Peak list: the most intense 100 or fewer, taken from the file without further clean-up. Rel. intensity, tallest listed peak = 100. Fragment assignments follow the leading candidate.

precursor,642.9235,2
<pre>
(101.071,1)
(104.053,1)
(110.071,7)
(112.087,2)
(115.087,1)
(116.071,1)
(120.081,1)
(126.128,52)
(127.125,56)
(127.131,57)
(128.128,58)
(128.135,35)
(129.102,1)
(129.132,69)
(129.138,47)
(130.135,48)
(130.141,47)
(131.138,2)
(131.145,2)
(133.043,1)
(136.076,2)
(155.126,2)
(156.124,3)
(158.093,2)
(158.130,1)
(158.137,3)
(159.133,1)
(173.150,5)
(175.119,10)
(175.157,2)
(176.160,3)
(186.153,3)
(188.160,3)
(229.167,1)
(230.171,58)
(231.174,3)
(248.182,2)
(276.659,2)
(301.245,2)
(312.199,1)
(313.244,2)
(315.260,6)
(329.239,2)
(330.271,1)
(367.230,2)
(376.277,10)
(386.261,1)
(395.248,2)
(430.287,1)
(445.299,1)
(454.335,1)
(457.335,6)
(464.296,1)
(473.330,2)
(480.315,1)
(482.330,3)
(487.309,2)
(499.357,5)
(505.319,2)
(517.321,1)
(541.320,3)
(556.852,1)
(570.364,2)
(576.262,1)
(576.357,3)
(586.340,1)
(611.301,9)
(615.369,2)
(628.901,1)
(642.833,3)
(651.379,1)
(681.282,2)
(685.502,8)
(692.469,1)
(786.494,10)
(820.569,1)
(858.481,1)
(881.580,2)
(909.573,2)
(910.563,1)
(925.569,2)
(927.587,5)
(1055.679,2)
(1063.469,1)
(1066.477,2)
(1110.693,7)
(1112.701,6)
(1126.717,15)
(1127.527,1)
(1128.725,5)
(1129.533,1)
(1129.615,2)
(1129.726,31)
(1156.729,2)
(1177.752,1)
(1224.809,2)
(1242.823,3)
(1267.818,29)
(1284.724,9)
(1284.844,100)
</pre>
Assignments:
376.28: y1 +K[TMT6plex]
505.32: y2 +E
576.36: y3 +A
786.49: y5 +PI
499.36: b2 +[TMT6plex]-IR
909.57: b6
487.31: y2-H2O
925.57: y6-NH3
482.33: b2-NH3
692.47: b4-NH3
315.26: a1
881.58: a6
1284.84: parent
112.09: imm. R-NH3
230.17: tag ion
126.13: reporter
127.13: reporter
127.13: reporter
128.13: reporter
128.14: reporter
129.13: reporter
129.14: reporter
130.14: reporter
130.14: reporter
131.14: reporter
131.15: reporter
231.17: tag ion isotope
Best hit: [TMT6plex]-IRPIAEK[TMT6plex] (toss-up, 60%) / [TMT6plex]-IRPLAEK[TMT6plex] (long shot, 25%)
The I/L forms fit the peaks equally well.

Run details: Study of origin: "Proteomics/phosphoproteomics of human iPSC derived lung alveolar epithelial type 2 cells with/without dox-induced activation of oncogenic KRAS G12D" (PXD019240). The sample was obtained from Homo sapiens. Conditions of this sample: strain: iPSC line with NKX2-1 GFP and SFTPC tdTomato reporters; material: iPSC-derived alveolar epithelial type 2 cells; genotype: doxycycline-inducible KRAS G12D in AAVS1; extract: whole proteome; tmt mix: doxycycline vs vehicle. Cleaved with trypsin. Data acquired on Q Exactive HF-X. Where isotope peaks gave a fragment's charge, it was converted to its singly charged m/z.